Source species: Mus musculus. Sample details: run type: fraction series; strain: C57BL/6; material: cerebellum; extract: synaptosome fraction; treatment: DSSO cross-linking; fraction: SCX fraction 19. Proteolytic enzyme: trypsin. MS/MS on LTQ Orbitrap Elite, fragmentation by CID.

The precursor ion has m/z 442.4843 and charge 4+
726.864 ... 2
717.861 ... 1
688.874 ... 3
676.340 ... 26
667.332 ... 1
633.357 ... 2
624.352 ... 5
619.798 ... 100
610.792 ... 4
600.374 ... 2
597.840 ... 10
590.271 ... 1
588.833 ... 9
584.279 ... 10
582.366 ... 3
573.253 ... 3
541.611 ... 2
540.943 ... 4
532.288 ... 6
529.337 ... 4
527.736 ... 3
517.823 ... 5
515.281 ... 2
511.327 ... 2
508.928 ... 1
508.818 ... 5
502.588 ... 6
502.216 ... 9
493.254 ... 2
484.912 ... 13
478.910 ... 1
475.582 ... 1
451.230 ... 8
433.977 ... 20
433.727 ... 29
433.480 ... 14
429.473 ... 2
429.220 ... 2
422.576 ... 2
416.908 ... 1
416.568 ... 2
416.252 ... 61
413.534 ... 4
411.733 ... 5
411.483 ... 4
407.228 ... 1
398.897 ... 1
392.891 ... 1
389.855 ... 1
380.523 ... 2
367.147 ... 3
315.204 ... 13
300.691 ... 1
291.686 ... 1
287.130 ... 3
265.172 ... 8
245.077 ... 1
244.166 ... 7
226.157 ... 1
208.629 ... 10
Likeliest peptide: KDEEAC(+57.02)AHLLAITAPK (very strong, 99%)
Modified residues: carbamidomethylation on C6
Formula: C76H127N21O25S
Monoisotopic mass: 1765.9033 Da
Precursor mass error: +2.7 ppm
Source protein: Sperm-associated antigen 1 (Spag1, Q80ZX8)
Location: 795-810
Organism: Mus musculus
Neutral mass: 1765.908 Da
Assignments:
* 619.80 = b11²⁺
* 416.25 = y4
* 676.34 = b12²⁺
* 484.91 = b13³⁺
* 315.20 = y3
* 584.28 = b10²⁺
* 208.63 = y4²⁺
* 597.84 = y11²⁺
* 588.83 = y11-H2O²⁺
* 502.22 = b4
* 451.23 = b12³⁺
* 265.17 = y5²⁺
* 244.17 = y2
* 508.82 = y10-H2O²⁺
* 624.35 = y12-H2O²⁺
* 517.82 = y10²⁺
* 540.94 = b15³⁺
* 529.34 = y5
* 610.79 = b11-H2O²⁺
* 413.53 = b11³⁺
* 688.87 = y13-H2O²⁺
* 527.74 = b9²⁺
* 573.25 = b5
* 367.15 = b6²⁺
* 287.13 = b5²⁺
* 582.37 = y6-H2O
* 511.33 = y5-H2O
* 600.37 = y6
* 726.86 = b13²⁺
* 633.36 = y12²⁺
* 422.58 = y12³⁺
* 300.69 = y6²⁺
* 389.86 = b10³⁺
* 291.69 = y6-H2O²⁺
* 398.90 = y11³⁺
* 245.08 = internal DE
* 226.16 = y2-H2O
* 717.86 = b13-H2O²⁺
* 667.33 = b12-H2O²⁺